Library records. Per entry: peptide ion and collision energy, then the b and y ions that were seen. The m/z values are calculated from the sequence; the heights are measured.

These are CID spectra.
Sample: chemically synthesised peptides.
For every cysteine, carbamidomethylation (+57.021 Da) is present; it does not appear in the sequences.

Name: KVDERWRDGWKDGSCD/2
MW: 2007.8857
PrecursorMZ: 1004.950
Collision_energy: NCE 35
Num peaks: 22
462.679 10 y8++
543.278 40 b8++
628.341 30 b5+
664.828 20 b10++
681.251 30 y6+
691.283 10 y11++
728.876 150 b11++
769.334 60 y12++
786.389 999 b12++
814.421 30 b6+
833.855 250 y13++
858.416 20 b14++
867.330 10 y7+
891.368 20 y14++
924.352 260 y8+
938.431 390 b15++
940.903 130 y15++
970.522 40 b7+
1039.379 10 y9+
1085.549 180 b8+
1195.480 10 y10+
1381.559 20 y11+

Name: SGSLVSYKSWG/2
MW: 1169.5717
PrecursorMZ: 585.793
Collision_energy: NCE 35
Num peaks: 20
232.093 50 b3+
262.119 70 y2+
345.177 110 b4+
349.151 50 y3+
413.708 20 y7++
444.245 390 b5+
455.237 20 b9++
470.250 40 y8++
477.246 140 y4+
513.766 90 y9++
531.277 140 b6+
542.277 130 y10++
548.277 460 b10++
640.309 260 y5+
694.341 60 b7+
727.341 999 y6+
822.436 110 b8+
826.409 410 y7+
909.468 180 b9+
939.493 50 y8+

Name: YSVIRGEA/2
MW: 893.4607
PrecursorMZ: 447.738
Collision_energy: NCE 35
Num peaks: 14
251.103 460 b2+
276.119 40 y3+
322.690 110 y6++
350.171 60 b3+
366.206 10 y7++
403.214 509 b7++
432.220 240 y4+
463.255 40 b4+
545.304 659 y5+
619.356 120 b5+
644.373 999 y6+
676.378 10 b6+
731.405 230 y7+
805.420 70 b7+

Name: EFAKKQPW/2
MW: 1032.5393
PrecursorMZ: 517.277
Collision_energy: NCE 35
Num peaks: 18
205.097 593 y1+
277.118 125 b2+
302.150 999 y2+
343.703 125 y5++
348.155 62 b3+
366.706 94 b6++
379.221 250 y6++
415.232 406 b7++
430.208 187 y3+
452.756 968 y7++
476.250 125 b4+
558.303 250 y4+
604.345 156 b5+
686.398 250 y5+
732.404 406 b6+
757.436 312 y6+
829.457 343 b7+
904.504 94 y7+

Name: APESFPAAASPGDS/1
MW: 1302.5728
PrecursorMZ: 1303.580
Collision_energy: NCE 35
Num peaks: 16
375.151 30 y4+
385.172 20 b4+
532.240 40 b5+
604.257 10 y7+
629.293 20 b6+
700.330 110 b7+
771.367 360 b8+
772.347 999 y9+
842.404 589 b9+
919.416 180 y10+
929.436 789 b10+
1006.448 50 y11+
1026.489 30 b11+
1135.490 40 y12+
1198.537 869 b13+
1232.543 50 y13+

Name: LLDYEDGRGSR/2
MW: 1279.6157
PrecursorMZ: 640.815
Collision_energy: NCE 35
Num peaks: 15
227.175 30 b2+
266.651 180 y5++
319.172 40 y3+
324.165 60 y6++
342.202 50 b3+
388.686 10 y7++
470.218 999 y8++
505.266 10 b4+
527.731 130 y9++
532.295 280 y5+
584.273 40 y10++
749.335 70 b6+
962.458 30 b8+
1019.479 20 b9+
1106.511 30 b10+

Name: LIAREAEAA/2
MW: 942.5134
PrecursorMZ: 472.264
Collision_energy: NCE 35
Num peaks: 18
161.092 120 y2+
227.175 170 b2+
227.660 40 b4++
290.135 40 y3+
298.213 20 b3+
361.172 10 y4+
392.222 110 b7++
415.722 20 y8++
427.740 999 b8++
454.314 90 b4+
490.214 10 y5+
583.356 30 b5+
646.315 50 y6+
654.393 140 b6+
717.353 519 y7+
783.436 420 b7+
830.437 10 y8+
854.473 70 b8+

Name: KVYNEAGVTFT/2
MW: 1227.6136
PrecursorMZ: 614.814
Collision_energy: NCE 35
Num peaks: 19
267.134 200 y2+
368.182 270 y3+
391.234 71 b3+
431.227 12 b8++
467.250 24 y4+
481.751 106 b9++
505.277 35 b4+
524.271 106 y5+
555.285 306 b10++
595.309 82 y6+
634.320 94 b5+
705.357 118 b6+
724.351 35 y7+
762.378 35 b7+
838.394 71 y8+
861.446 999 b8+
962.494 458 b9+
1001.457 35 y9+
1109.563 82 b10+

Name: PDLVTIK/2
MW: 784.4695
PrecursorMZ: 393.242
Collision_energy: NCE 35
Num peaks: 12
147.113 190 y1+
213.087 529 b2+
260.197 60 y2+
326.171 290 b3+
344.716 50 y6++
361.245 290 y3+
425.239 110 b4+
460.313 350 y4+
526.287 130 b5+
573.397 999 y5+
639.371 60 b6+
688.424 859 y6+

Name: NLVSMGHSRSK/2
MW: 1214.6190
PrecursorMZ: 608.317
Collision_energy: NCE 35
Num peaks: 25
228.134 190 b2+
234.145 32 y2+
307.672 16 y5++
327.203 285 b3+
336.183 16 y6++
390.246 63 y3+
401.703 48 y7++
413.697 32 b8++
414.235 79 b4+
445.219 143 y8++
477.278 238 y4+
491.748 63 b9++
494.753 698 y9++
535.264 159 b10++
545.275 79 b5+
551.295 222 y10++
614.337 95 y5+
671.358 428 y6+
739.356 127 b7+
802.399 254 y7+
826.388 48 b8+
889.431 999 y8+
982.489 79 b9+
988.499 333 y9+
1069.521 48 b10+

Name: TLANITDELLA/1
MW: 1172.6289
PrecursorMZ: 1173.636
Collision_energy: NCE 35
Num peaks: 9
513.303 20 b5+
614.351 20 b6+
661.340 10 y6+
729.378 40 b7+
858.420 80 b8+
888.467 30 y8+
959.504 20 y9+
971.504 480 b9+
1084.589 999 b10+

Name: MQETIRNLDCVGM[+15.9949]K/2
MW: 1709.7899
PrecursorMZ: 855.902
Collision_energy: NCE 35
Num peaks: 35
294.148 20 y2+
351.170 90 y3+
389.149 20 b3+
419.694 20 y7++
437.216 10 b7++
450.238 30 y4+
476.715 20 y8++
490.197 20 b4+
493.758 10 b8++
554.766 20 y9++
603.281 30 b5+
610.269 430 y5+
611.308 110 y10++
631.287 20 b10++
661.831 110 y11++
680.821 30 b11++
709.332 140 b12++
725.296 130 y6+
726.353 120 y12++
759.382 120 b6+
782.849 80 b13++
790.382 60 y13++
838.380 689 y7+
873.425 30 b7+
952.423 40 y8+
986.509 130 b8+
1101.536 999 b9+
1108.524 70 y9+
1221.608 40 y10+
1261.566 80 b10+
1322.656 20 y11+
1360.635 270 b11+
1417.656 70 b12+
1451.698 20 y12+
1564.692 40 b13+

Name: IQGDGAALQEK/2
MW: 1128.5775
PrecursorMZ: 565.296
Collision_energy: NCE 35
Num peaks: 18
242.150 210 b2+
276.155 20 y2+
299.171 20 b3+
404.214 50 y3+
414.198 60 b4+
508.754 180 y10++
517.298 50 y4+
542.257 30 b6+
588.335 90 y5+
613.294 20 b7+
659.372 20 y6+
716.394 140 y7+
726.378 30 b8+
831.421 50 y8+
854.437 30 b9+
888.442 999 y9+
983.479 20 b10+
1016.501 20 y10+